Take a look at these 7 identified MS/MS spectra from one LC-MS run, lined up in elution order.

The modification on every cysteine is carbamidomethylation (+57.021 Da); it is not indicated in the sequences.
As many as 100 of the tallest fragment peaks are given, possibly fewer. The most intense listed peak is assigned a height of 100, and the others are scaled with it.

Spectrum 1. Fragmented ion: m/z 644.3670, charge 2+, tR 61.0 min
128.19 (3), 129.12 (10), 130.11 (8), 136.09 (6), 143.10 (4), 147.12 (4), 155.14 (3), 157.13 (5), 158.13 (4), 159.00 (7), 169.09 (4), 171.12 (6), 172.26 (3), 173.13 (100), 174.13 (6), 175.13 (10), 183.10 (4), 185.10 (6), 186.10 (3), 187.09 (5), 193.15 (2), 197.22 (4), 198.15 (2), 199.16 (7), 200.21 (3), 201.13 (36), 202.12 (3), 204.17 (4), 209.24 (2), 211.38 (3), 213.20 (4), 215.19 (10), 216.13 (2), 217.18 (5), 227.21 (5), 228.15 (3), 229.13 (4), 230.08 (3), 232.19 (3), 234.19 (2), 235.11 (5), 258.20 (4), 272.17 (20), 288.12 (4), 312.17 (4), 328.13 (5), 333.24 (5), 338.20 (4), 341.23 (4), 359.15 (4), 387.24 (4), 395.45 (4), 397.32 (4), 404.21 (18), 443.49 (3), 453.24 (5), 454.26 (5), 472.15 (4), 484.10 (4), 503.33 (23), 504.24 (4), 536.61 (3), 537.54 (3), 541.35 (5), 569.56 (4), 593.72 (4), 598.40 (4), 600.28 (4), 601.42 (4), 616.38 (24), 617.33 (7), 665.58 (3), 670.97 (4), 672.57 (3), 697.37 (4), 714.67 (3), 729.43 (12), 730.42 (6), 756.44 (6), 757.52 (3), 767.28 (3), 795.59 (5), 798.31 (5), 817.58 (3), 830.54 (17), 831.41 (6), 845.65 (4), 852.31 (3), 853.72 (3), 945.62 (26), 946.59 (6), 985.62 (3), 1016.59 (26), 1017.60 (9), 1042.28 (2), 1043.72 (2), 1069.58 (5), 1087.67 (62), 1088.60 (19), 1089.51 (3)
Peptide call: TVAADTLLVATGR [99%]
Annotated peaks:
ion	m/z
a2	173.13
y11	1087.67
b2	201.13
y10	1016.59
y9	945.62
y6	616.38
y5	503.33
b3	272.17
y11 iso1	1088.60
y4	404.21
y8	830.54
y7	729.43
y1	175.13
y2-NH3	215.19
y10 iso1	1017.60
y6 iso1	617.33
y7 iso1	730.42
y8 iso1	831.41
y9 iso1	946.59
y1-H2O	157.13
y11-H2O	1069.58
y3	333.24
b6-H2O	541.35
y5 iso1	504.24
y6-H2O	598.40
b2-H2O	183.10
y4-NH3	387.24
y2	232.19

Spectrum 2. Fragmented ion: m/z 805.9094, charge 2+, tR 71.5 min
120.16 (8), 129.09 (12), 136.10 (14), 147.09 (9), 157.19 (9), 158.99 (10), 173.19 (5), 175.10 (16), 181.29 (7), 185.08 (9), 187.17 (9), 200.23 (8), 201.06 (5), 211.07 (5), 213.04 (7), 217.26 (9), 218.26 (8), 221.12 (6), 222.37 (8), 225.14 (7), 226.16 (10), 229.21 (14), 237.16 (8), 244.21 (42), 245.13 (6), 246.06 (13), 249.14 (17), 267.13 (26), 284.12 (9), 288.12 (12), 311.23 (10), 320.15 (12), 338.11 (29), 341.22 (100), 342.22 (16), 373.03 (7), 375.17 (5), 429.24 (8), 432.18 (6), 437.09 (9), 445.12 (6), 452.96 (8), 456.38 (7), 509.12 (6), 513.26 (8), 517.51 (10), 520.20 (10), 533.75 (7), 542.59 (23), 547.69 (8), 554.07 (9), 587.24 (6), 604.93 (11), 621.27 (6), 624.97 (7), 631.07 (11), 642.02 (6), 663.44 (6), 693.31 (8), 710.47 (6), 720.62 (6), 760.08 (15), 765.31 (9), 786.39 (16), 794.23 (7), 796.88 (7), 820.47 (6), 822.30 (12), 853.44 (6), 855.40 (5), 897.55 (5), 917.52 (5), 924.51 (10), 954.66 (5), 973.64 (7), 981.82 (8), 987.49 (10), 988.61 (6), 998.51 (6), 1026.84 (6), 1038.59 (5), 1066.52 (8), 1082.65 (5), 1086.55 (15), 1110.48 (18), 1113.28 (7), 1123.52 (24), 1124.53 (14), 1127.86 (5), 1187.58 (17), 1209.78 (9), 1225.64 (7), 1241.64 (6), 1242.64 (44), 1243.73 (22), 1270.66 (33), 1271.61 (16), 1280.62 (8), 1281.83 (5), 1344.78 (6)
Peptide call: RFNEAFGPFGFPPK [99%]
Annotated peaks:
ion	m/z
y3	341.22
a11	1242.64
y2	244.21
b11	1270.66
b10	1123.52
b11 iso1	1271.61
b10 iso1	1124.53
a1 or y1-H2O	129.09
b7	822.30
y2-H2O	226.16
y1	147.09
b6	765.31
immonium F	120.16
b9	1066.52
parent-H2O++	796.88
a9	1038.59

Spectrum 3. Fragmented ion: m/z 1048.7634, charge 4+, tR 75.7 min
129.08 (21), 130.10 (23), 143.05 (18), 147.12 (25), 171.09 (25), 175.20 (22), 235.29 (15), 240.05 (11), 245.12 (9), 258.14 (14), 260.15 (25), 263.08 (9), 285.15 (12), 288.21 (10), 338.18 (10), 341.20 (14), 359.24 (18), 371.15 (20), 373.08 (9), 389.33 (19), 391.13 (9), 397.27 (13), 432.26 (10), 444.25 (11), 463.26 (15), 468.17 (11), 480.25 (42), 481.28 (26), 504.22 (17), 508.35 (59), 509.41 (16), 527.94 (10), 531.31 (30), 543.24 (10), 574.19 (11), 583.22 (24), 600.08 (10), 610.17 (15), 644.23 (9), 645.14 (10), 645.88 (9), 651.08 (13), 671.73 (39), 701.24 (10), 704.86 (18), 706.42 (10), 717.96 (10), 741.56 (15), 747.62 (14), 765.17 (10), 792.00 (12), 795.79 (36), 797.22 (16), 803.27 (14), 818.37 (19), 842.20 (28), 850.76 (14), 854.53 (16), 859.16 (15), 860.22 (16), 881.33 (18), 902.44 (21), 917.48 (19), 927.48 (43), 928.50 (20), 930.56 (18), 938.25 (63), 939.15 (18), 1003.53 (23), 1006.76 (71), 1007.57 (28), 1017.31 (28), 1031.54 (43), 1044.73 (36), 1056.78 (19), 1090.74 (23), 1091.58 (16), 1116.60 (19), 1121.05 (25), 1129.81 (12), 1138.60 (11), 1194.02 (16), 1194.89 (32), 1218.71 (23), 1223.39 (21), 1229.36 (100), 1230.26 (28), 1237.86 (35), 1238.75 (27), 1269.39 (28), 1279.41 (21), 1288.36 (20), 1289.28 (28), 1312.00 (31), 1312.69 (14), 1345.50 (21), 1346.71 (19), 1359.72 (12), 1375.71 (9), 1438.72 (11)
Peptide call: AVSLHPGIEADQVADNTSFEVHGLDTAETTRLPSEDELK [99%]
Annotated peaks:
ion	m/z
y18++	1006.76
y17++	938.25
b5	508.35
y14++	795.79
y22++	1237.86
b37+++	1312.00
y1	147.12
y2	260.15
b2	171.09
b12	1218.71
y1-H2O	129.08
y24++	1345.50
b4	371.15
y23++	1288.36
y3	389.33
a2	143.05
y8	930.56
y4	504.22
b5 iso1	509.41
b17++	860.22
y21++	1194.02
b3	258.14
b3-H2O	240.05

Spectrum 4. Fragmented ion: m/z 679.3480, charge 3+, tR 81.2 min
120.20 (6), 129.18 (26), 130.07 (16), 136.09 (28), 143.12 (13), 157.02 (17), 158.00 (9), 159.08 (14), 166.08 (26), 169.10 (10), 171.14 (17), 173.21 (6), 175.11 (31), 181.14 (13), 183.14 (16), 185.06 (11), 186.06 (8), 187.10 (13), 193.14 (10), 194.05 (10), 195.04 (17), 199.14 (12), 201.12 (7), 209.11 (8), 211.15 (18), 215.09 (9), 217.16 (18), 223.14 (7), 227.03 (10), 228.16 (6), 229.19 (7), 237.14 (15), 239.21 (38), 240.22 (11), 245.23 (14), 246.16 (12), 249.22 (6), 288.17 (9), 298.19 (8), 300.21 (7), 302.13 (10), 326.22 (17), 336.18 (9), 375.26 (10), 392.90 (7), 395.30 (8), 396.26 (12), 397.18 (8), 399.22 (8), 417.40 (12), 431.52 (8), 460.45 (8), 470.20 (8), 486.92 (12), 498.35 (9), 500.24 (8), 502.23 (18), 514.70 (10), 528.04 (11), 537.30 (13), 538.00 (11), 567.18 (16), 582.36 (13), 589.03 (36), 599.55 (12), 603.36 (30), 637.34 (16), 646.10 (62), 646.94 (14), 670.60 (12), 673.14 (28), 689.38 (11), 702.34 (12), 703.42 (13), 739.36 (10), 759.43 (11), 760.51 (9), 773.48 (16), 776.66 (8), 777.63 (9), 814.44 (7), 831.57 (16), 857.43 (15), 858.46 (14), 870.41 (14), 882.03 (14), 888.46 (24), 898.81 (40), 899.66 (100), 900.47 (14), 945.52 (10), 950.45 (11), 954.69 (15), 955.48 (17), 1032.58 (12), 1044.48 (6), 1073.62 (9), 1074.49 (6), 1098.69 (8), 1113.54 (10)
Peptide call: ELHQEISTPLDAVIDEAR [99%]
Annotated peaks:
ion	m/z
y1	175.11
y5	603.36
y8	888.46
b5	637.34
b15++	831.57
y7	773.48
y6	702.34
y3	375.26
a2	215.09
y10	1098.69
y2-NH3	229.19

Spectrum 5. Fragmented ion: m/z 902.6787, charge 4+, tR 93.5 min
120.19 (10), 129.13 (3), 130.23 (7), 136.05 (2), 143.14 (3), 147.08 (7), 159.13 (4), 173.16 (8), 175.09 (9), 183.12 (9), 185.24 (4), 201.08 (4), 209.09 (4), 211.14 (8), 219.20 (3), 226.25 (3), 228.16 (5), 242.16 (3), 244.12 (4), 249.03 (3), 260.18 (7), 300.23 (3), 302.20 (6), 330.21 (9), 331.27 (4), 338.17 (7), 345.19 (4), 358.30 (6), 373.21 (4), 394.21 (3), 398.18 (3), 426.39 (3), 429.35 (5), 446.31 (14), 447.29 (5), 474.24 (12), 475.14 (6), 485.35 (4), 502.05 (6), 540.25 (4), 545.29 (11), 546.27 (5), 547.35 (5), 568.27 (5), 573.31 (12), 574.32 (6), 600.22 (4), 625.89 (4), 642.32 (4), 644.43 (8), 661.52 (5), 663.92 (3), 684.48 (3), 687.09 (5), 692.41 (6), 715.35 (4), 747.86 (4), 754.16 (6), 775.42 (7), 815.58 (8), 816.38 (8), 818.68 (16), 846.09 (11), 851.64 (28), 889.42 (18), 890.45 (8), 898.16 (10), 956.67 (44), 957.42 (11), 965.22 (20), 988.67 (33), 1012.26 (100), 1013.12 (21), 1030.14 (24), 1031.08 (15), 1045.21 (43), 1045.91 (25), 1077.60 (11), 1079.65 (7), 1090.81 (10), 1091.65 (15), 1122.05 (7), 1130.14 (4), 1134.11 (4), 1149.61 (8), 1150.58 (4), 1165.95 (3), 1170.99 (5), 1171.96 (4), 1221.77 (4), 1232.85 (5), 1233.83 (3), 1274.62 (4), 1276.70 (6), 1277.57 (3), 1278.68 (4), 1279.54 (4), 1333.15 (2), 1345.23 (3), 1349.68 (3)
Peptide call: ASVDECKDKDM(+15.99)TYAAPLFVTAEFINNNTGEIK [99%]
Annotated peaks:
ion	m/z
b17++	956.67
b15++	851.64
b18++	1030.14
y8	889.42
y4	446.31
a5	474.24
immonium F	120.19
parent-H2O++++	898.16
y10	1149.61
y6-NH3 or b6-H2O	644.43
y8 iso1	890.45
y2	260.18
y1	147.08
y4 iso1	447.29
y10 iso1	1150.58
b20++	1130.14
b4	373.21
y11	1278.68
b2	159.13
y11 iso1	1279.54
y12	1349.68
y1-H2O	129.13
immonium Y	136.05

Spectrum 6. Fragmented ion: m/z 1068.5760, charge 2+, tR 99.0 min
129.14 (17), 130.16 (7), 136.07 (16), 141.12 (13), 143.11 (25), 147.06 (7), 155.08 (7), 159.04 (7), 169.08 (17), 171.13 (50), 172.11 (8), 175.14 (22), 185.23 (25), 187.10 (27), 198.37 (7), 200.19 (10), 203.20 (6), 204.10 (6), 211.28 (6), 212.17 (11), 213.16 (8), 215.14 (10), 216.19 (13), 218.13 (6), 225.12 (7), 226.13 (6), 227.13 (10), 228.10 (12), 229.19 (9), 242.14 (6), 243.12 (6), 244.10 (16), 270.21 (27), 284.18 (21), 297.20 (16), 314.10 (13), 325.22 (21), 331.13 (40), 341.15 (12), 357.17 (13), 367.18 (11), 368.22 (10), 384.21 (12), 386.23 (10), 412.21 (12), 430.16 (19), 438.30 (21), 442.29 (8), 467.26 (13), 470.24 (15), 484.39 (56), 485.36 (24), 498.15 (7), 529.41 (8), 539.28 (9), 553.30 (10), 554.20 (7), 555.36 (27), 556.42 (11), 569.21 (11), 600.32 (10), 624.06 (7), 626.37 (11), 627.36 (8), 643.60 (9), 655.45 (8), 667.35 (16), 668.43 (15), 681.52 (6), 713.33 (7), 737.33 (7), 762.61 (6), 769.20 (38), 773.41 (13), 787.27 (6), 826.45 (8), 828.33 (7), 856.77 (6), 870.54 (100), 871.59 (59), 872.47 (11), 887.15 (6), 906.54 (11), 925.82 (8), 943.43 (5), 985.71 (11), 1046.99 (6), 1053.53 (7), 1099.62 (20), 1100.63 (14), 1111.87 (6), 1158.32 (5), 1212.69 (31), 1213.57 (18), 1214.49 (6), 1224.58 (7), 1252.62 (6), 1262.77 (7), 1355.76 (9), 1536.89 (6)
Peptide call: AVVSQDPGGLINDPFAAPLVR [99%]
Annotated peaks:
ion	m/z
y8	870.54
y8 iso1	871.59
y4	484.39
b2	171.13
y15++	769.20
y11	1212.69
b3	270.21
y5	555.36
a2	143.11
y1	175.14
y10	1099.62
y11 iso1	1213.57
y10 iso1	1100.63
b5-H2O	467.26
b4	357.17
y7	773.41
y6	626.37
y9	985.71
b10-H2O	906.54
y5 iso1	556.42
b6	600.32
y16++	826.45
b8-NH3	737.33
y15	1536.89
a3	242.14

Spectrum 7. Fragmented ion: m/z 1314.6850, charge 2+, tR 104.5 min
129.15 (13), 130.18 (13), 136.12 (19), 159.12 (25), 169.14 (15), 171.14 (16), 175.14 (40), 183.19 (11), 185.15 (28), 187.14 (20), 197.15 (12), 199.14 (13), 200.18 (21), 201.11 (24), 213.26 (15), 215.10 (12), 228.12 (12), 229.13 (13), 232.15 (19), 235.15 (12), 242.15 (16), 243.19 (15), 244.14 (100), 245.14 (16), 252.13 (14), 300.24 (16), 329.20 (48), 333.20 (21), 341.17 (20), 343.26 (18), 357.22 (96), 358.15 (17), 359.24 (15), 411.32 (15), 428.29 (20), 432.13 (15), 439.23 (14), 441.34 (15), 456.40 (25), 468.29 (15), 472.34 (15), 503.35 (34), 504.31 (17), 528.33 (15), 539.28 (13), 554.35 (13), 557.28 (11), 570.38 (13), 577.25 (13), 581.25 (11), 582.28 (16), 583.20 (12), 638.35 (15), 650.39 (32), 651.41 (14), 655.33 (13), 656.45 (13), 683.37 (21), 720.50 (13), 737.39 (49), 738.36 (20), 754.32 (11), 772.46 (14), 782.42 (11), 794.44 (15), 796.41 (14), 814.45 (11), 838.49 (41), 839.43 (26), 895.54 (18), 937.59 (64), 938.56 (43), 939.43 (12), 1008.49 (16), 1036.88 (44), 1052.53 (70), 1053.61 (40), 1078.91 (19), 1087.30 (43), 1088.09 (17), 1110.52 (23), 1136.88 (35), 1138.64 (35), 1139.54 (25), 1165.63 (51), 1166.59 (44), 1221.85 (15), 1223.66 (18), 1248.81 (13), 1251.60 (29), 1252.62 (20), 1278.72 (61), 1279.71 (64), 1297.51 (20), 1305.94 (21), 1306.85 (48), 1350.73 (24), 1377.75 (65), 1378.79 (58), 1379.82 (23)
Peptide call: DAGLVTGGTDNHIVLLDVTSFGLTGR [99%]
Annotated peaks:
ion	m/z
b3	244.14
b4	357.22
y10	1052.53
y13	1377.75
y9	937.59
y12	1278.72
y13 iso1	1378.79
y11	1165.63
y7	737.39
a4	329.20
y20++	1036.88
y11 iso1	1166.59
y21++	1087.30
y9 iso1	938.56
y8	838.49
y1	175.14
y10 iso1	1053.61
y22++	1136.88
b12	1138.64
y5	503.35
y6	650.39
b13	1251.60
y8 iso1	839.43
a2	159.12
b5	456.40
b12 iso1	1139.54
b14	1350.73
a12	1110.52
y3	333.20
parent-H2O++	1305.94
y7 iso1	738.36
a5 or y4-H2O	428.29
b2	187.14
b13 iso1	1252.62
y2	232.15
a13	1223.66
b4 iso1	358.15
b2-H2O	169.14
y24++	1221.85
b9	772.46
y6 iso1	651.41
b6-H2O	539.28
y2-NH3	215.10
b9-H2O	754.32
y15++	814.45
b6	557.28

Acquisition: In terms of species, the sample is from Mycolicibacterium smegmatis. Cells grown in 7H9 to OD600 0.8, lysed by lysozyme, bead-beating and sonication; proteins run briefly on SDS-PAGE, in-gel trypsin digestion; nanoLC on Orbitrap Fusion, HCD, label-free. Recorded for this sample: material: whole cells; medium: Middlebrook 7H9; time: mid-exponential phase (OD600 0.8); genotype: wild type. enzyme=trypsin. The spectra were recorded on Orbitrap Fusion. Fragment m/z values are accurate only to about 0.5.